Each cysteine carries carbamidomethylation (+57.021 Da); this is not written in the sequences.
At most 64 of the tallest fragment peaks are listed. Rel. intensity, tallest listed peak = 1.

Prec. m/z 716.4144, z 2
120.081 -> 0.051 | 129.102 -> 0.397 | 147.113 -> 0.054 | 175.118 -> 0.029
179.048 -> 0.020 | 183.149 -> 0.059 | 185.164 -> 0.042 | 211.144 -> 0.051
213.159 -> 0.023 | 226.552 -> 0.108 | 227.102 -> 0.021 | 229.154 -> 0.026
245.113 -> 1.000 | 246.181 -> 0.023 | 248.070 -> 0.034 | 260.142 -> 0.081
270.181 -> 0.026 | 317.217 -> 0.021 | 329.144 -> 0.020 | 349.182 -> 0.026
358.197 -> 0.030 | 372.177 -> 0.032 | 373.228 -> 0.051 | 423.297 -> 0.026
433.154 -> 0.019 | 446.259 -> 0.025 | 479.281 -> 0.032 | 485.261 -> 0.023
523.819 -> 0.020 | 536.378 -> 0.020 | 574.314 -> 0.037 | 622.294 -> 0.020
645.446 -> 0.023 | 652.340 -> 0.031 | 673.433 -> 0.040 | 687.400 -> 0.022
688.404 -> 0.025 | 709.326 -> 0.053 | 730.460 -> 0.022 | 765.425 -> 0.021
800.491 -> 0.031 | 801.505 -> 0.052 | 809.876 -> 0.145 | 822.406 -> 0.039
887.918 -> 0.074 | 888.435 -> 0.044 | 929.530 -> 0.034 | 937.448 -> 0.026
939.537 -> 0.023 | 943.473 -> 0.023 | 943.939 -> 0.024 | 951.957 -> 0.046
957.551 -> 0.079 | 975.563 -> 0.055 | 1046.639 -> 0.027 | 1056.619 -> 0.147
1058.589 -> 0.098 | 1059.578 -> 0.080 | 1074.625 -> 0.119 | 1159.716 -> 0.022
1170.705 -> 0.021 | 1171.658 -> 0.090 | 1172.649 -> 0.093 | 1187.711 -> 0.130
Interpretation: IPLVLHGASSVLPE
Chance of being right: 0.99
Formula: C66H110N16O19 | Backbone bonds with an ion: 9 of 13 | Observed mass: 1430.814 Da | Order taken from the database: I1-P2, L3-V4, P13-E14
Explained peaks: a(2) = 183.149, int LV-CO = 185.164, b(2) = 211.144, int LV = 213.159, y(2)-H2O = 227.102, y(2) = 245.113, y(3) = 358.197, b(4) = 423.297, b(10)-H2O 2+ = 479.281, b(5) = 536.378, a(6) = 645.446, b(6) = 673.433, b(7) = 730.460, b(8) = 801.505, b(10)-H2O = 957.551, b(10) = 975.563, a(11) = 1046.639, b(11)-H2O = 1056.619, b(11) = 1074.625, a(12) = 1159.716, b(12) = 1187.711

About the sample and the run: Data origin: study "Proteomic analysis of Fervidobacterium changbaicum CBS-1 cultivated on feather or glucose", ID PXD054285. The specimen is from Fervidobacterium changbaicum. Experimental condition: strain: CBS-1; genome: CP026721. Digestion of the proteins employed trypsin. Run on Orbitrap Exploris 480.